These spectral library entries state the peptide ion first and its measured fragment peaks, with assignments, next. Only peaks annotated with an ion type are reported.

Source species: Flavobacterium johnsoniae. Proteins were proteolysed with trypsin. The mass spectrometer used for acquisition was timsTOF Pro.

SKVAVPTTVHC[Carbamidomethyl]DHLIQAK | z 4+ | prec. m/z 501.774
218.149 197 y2
328.197 167 y3-H2O
386.239 199 b4
485.308 190 b5
492.748 172 y8^2
552.769 854 y9-NH3^2
561.273 572 y9^2
572.382 138 y5
652.332 136 y11-H2O^2
652.817 246 y11-NH3^2
661.337 154 y11^2
707.852 314 b13-H2O^2
824.462 405 y7
1422.716 843 y12
1519.774 644 y13
1520.768 999 y13 iso1
Posterior probability: 0.99